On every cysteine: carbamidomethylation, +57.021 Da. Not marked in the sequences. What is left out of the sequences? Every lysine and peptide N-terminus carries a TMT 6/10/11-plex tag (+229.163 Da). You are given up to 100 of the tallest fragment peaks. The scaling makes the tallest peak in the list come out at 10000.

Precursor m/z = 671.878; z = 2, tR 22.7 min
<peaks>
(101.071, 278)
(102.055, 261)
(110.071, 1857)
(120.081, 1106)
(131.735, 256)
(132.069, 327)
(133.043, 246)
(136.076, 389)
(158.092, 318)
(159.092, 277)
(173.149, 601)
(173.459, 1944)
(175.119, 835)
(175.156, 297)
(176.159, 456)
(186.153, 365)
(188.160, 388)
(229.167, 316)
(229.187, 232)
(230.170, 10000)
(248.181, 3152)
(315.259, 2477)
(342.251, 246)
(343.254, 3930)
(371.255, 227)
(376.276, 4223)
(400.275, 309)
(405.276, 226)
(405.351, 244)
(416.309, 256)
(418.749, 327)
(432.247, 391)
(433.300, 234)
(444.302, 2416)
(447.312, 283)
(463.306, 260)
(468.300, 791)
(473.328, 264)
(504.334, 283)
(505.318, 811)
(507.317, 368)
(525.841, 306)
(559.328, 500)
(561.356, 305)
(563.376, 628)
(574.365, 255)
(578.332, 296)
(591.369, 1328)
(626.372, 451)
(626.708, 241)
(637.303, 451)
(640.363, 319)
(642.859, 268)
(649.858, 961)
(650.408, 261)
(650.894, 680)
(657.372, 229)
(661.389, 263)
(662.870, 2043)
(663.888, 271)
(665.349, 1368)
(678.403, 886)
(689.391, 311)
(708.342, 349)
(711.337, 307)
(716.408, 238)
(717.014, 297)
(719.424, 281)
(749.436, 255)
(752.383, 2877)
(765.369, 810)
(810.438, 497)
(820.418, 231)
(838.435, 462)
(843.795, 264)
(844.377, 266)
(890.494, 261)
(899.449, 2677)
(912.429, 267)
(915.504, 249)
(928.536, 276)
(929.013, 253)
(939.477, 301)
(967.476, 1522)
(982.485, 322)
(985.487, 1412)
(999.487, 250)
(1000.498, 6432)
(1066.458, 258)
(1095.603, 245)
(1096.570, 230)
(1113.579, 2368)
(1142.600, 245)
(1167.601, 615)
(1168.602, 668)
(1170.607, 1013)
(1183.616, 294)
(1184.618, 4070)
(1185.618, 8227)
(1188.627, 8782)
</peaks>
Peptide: LTFSCEK [very strong, 99%]
Modified residues: only the fixed ones; Calculated monoisotopic mass: 1341.7368 Da; Intensity explained: 46%; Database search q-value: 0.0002; Source protein: Deleted in lung and esophageal cancer protein 1 (DLEC1, Q9Y238); Organism: Homo sapiens
Marked peaks:
mz,ion
230.170,whole tag
1000.498,y6
376.276,y1
343.254,b1
752.383,y4
899.449,y5
315.259,a1
444.302,b2
662.870,p-18^2+
967.476,b6
665.349,y3
591.369,b3
120.081,imm. F
678.403,b4
505.318,y2
563.376,a3
810.438,a5
838.435,b5
982.485,y6-18
939.477,a6
102.055,imm. E
650.408,a4
416.309,a2
133.043,imm. C(cam)
820.418,b5-18

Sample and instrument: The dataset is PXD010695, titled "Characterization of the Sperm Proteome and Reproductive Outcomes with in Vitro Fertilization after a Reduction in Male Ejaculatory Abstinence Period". organism=Homo sapiens. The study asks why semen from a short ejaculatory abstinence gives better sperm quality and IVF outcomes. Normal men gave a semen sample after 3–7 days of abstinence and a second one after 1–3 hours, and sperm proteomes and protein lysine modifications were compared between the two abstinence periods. Conditions of this sample: material: sperm from semen; clinical group: normal. The enzyme used for digestion was trypsin. Fragmentation was carried out by HCD, with Orbitrap Fusion as the instrument.